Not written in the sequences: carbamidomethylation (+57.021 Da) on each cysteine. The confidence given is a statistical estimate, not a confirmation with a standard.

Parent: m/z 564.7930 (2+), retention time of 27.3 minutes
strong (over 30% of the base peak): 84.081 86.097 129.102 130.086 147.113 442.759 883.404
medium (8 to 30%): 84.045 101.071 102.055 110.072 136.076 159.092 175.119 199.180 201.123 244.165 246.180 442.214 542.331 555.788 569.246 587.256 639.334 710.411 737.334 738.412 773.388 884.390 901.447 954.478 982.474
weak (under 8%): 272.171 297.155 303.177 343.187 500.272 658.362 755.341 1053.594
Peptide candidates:
#1 EDWRPAQVK [99%]
Chemical formula: C50H77N15O15
Calculated mass: 1127.5724 Da
Matched intensity: 69%
Bonds covered: 6 of 8
Neutral mass: 1127.571 Da
Stretches of unproven order: W3-R4, P5-A6
Peak annotations: 442.759 = y7^2, 129.102 = y1-18, 147.113 = y1, 84.081 = immonium K-17, 130.086 = y1-17, 883.404 = b7, 101.071 = immonium Q, 84.045 = immonium E-18, 246.180 = y2, 555.788 = parent-18^2, 954.478 = a8, 542.331 = y5, 569.246 = b4-18, 159.092 = immonium W, 102.055 = a1, 982.474 = b8, 737.334 = b6-18, 587.256 = b4, 297.155 = int PAQ, 755.341 = b6, 500.272 = y8^2, 343.187 = int WR

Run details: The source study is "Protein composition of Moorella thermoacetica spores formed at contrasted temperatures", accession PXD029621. Organism: Moorella thermoacetica ATCC 39073. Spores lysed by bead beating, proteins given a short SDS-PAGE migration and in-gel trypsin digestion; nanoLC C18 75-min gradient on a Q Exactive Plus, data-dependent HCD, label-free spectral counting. Sample conditions: strain: ATCC 39073; material: spores; treatment: sporulation at 55 °C; medium: meat liver agar; extract: total spore protein extract. Proteins were digested with trypsin. Fragment spectra were generated by HCD and measured on Exactive Plus.